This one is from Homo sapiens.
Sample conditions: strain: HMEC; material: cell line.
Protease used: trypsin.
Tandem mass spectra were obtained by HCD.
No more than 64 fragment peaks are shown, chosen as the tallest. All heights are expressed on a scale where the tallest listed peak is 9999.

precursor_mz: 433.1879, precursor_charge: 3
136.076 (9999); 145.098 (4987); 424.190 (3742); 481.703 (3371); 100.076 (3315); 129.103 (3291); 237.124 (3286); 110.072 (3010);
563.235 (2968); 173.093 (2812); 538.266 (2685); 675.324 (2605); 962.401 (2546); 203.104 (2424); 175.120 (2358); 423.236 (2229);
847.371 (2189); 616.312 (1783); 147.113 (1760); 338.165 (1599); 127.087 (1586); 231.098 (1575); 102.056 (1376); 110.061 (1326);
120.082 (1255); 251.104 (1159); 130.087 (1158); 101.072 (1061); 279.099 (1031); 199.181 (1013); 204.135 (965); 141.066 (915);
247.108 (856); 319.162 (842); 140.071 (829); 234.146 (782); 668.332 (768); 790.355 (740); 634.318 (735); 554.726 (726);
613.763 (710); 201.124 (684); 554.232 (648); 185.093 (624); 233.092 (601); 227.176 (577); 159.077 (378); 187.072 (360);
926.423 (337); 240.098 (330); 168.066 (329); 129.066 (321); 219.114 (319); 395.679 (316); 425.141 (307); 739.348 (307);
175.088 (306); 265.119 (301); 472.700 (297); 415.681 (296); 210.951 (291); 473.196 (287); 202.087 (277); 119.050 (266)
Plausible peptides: {"ATYDGN[Deamidated]HDTFR": "99%"}
Formula: C55H76N16O21
Monoisotopic mass: 1296.5371 Da
Mass error: +3.7 ppm
Intensity explained: 64%
Backbone bonds with an ion: 9 of 10
Measured neutral mass: 1296.542 Da
Assigned peaks: y1 (175.120), y3 (423.236), y4 (538.266), y5 (675.324), y5++ (338.165), y6 (790.355), y6++ (395.679), y7 (847.371), y7++ (424.190), y8 (962.401), y8++ (481.703), y9++ (563.235), y10++ (613.763), b2 (173.093), y7-NH3++ (415.681), y8-H2O++ (472.700), y8-NH3++ (473.196), y9-H2O++ (554.232), y9-NH3++ (554.726), a2 (145.098), TY-CO internal (237.124), TY-H2O internal (247.108), YD-CO internal (251.104), TY internal (265.119), YD internal (279.099), DGN[Deamidated]H internal (425.141), immonium H (110.072), immonium F (120.082), immonium Y (136.076)